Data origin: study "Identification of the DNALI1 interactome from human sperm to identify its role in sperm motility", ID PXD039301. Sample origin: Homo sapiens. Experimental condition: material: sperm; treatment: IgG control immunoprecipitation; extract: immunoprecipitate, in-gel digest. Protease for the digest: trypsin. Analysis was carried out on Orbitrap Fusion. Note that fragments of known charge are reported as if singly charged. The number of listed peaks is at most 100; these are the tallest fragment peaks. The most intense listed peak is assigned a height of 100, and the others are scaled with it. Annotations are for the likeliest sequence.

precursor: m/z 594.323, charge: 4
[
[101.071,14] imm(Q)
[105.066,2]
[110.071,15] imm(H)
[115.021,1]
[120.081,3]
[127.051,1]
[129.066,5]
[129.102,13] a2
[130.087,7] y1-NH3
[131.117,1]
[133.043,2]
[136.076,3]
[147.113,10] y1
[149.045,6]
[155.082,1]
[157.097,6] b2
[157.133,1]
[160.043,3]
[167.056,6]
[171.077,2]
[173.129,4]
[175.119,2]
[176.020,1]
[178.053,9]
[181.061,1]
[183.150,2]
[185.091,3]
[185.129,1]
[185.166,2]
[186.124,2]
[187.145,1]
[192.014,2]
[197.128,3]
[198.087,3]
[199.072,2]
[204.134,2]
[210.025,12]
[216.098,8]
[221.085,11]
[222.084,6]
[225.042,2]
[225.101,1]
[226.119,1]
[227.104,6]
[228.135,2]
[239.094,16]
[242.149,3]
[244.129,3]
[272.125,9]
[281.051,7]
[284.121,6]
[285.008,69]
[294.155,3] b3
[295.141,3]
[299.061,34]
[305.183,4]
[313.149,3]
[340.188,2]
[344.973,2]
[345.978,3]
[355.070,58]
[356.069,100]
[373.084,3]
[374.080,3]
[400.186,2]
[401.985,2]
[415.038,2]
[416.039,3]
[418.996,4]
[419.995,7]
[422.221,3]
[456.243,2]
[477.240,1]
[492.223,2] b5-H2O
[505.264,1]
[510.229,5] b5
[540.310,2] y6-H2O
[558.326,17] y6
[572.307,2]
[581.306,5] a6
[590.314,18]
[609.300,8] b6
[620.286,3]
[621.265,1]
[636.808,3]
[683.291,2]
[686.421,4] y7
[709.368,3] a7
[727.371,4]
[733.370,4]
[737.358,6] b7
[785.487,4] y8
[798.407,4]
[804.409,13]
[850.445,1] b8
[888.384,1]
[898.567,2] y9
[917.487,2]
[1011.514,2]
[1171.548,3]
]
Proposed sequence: GVHSEVQLQQSGPELVKPGASVK, probability 99%
Modifications: none
Molecular formula: C103H172N30O34
Calculated monoisotopic mass: 2373.2652 Da
Matched intensity: 19%
Backbone bonds with an ion: 11 of 22
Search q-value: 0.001
Precursor neutral mass: 2373.263 Da
Specificity: one end was not made by the enzyme
Residues whose order the peaks leave open: G1-V2, S4-E5, Q9-E14, P18-V22